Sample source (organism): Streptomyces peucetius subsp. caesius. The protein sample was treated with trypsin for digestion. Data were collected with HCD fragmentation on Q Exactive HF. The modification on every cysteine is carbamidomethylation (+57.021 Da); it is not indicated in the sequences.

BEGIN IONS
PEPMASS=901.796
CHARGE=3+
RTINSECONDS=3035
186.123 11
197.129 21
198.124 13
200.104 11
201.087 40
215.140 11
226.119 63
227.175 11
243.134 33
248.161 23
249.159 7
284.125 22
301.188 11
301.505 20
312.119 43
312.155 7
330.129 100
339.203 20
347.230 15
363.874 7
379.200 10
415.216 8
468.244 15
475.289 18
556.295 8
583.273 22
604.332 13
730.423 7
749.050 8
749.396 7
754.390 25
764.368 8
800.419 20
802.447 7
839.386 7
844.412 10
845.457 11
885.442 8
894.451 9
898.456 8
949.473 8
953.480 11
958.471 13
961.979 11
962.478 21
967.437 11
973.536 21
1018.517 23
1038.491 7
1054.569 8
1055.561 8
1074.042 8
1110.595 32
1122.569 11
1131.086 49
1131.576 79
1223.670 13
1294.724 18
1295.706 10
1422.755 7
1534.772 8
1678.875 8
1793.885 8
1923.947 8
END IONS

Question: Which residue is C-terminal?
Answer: K, that is, lysine.

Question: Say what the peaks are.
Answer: 330.129 = b3, 226.119 = int(PQ), 1131.086 = y19++, 312.119 = b3-H2O, 201.087 = b2, 243.134 = int(EL), 1110.595 = y9, 248.161 = y2, 1018.517 = y17++, 583.273 = int(PQLED), 962.478 = y16++ M+1, 973.536 = y8, 339.203 = int(LPQ), 475.289 = y4, 1294.724 = y11, 347.230 = y3, 468.244 = int(ELPQ), 198.124 = int(PQ-CO), 1223.670 = y10, 604.332 = y5, 845.457 = y7, 200.104 = int(QA), 961.979 = y16++, 1122.569 = y19-NH3++, 953.480 = y16-NH3++, 215.140 = int(EL-CO), 1074.042 = y18-NH3++, 764.368 = b7-NH3, 1793.885 = y15, 1678.875 = y14, 1422.755 = y12

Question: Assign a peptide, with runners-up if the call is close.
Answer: {"EAELPQLEDQQQALHQQLEQVTK": "near certain"}

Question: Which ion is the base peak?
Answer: At m/z 330.129 the ion is b3, which denotes the first 3 residues (EAE), charge 1+.

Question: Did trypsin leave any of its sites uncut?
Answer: Zero.